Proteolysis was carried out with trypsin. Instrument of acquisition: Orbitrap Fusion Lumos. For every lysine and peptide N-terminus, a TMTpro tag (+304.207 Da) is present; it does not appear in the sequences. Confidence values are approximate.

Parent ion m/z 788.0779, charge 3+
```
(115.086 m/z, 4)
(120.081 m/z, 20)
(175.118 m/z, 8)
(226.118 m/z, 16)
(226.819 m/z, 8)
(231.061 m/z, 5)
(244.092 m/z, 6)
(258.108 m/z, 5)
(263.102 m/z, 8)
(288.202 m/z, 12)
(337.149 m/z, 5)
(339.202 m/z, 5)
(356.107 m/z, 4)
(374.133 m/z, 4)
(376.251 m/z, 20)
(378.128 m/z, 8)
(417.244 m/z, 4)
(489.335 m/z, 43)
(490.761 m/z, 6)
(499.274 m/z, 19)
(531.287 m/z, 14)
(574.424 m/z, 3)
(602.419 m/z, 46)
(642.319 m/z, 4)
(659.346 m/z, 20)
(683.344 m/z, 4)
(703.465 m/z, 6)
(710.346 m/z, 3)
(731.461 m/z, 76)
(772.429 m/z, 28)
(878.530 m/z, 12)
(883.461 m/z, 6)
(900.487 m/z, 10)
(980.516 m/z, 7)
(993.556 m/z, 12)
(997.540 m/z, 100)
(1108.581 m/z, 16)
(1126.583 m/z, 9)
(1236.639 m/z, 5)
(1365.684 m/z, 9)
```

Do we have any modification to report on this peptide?
No modifications to list.

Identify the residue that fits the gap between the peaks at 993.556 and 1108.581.
Difference 115.025, in line with aspartate (D) (residue mass 115.027).

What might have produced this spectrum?
ALLEFDDQEPQLQNEIR [0.99]

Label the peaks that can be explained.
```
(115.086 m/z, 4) unknown
(120.081 m/z, 20) F immonium
(175.118 m/z, 8) y1
(226.118 m/z, 16) int. PQ
(226.819 m/z, 8) unknown
(231.061 m/z, 5) int. DD
(244.092 m/z, 6) int. DQ
(258.108 m/z, 5) int. QE
(263.102 m/z, 8) int. FD
(288.202 m/z, 12) y2
(337.149 m/z, 5) unknown
(339.202 m/z, 5) int. PQL
(356.107 m/z, 4) unknown
(374.133 m/z, 4) unknown
(376.251 m/z, 20) b1
(378.128 m/z, 8) int. FDD
(417.244 m/z, 4) y3
(489.335 m/z, 43) b2
(490.761 m/z, 6) y8-17^2+
(499.274 m/z, 19) y8^2+
(531.287 m/z, 14) y4
(574.424 m/z, 3) a3
(602.419 m/z, 46) b3
(642.319 m/z, 4) y5-17
(659.346 m/z, 20) y5
(683.344 m/z, 4) unknown
(703.465 m/z, 6) a4
(710.346 m/z, 3) int. PQLQNE
(731.461 m/z, 76) b4
(772.429 m/z, 28) y6
(878.530 m/z, 12) b5
(883.461 m/z, 6) y7-17
(900.487 m/z, 10) y7
(980.516 m/z, 7) y8-17
(993.556 m/z, 12) b6
(997.540 m/z, 100) y8
(1108.581 m/z, 16) b7
(1126.583 m/z, 9) y9
(1236.639 m/z, 5) b8
(1365.684 m/z, 9) b9
```

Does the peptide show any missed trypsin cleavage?
Missed sites: 0.